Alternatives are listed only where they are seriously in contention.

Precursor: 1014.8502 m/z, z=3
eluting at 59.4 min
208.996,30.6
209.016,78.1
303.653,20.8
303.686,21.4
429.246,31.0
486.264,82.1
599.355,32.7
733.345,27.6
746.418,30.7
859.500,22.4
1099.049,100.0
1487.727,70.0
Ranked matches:
1) GSADAFLALPPIEC(cam)LPMEGDVLFLGPQGK, probable
Molecular formula: C138H216N32O41S2; Matched intensity: 72%; Backbone bonds with an ion: 8 of 28
Marked peaks:
* 429.246 = y4
* 486.264 = y5
* 599.355 = y6
* 733.345 = b8
* 746.418 = y7
* 859.500 = y8
* 1099.049 = y20++
* 1487.727 = y14

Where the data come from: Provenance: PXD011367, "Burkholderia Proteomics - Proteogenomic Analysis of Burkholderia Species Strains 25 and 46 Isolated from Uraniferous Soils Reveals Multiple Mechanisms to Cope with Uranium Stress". Sample from Burkholderia sp. H5.7(2011). Conditions of this sample: strain: SRS-46; genome: SAMN08567954; material: cells; treatment: untreated (no uranium); dose: 0 µM uranium; time: 1 day; medium: 4 M medium with 0.04% yeast extract. For digestion, trypsin was used. Recorded on Q Exactive.